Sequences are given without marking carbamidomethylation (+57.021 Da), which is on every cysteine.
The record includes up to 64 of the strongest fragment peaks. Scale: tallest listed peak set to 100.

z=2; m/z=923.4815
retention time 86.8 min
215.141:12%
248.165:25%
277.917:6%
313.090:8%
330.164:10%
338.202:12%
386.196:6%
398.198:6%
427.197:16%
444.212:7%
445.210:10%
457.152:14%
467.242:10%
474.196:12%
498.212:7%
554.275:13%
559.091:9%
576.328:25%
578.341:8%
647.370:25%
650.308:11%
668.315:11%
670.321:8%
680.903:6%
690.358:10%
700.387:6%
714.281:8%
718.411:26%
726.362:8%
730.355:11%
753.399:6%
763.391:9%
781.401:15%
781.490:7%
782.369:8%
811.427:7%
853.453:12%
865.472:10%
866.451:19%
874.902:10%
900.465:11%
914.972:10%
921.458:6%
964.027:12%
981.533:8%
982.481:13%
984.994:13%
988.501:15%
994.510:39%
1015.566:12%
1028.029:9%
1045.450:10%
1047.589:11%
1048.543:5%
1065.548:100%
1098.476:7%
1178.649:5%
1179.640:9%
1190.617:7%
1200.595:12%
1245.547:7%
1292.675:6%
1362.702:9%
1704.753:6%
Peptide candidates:
#1 [Gln->pyro-Glu]-QLIESNIAEFAATQVTK (0.99)
Mods: cyclisation to pyroglutamate on the N-terminus
Molecular formula: C82H132N20O28
Precursor error: -1.9 ppm
Explained intensity: 51%
Source protein: Exu regulon transcriptional regulator (exuR, P0ACL3)
Marked peaks: 248.165: y2; 330.164: int. IES; 338.202: b3; 467.242: b4; 554.275: b5; 576.328: y5; 647.370: y6; 650.308: b6-H2O; 668.315: b6; 690.358: y13^2; 700.387: y7-H2O; 718.411: y7; 763.391: b7-H2O; 781.401: b7; 811.427: y15^2; 865.472: y8; 914.972: prec-NH3^2; 994.510: y9; 1048.543: y10-NH3; 1065.548: y10; 1178.649: y11; 1292.675: y12; 1362.702: y13-NH3

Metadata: The sample comes from Escherichia coli. Experimental condition: run type: fraction series; extract: tryptic digest, SCX StageTip fractionation; fraction: SCX fraction 1. Digestion: trypsin. The data come from timsTOF Pro.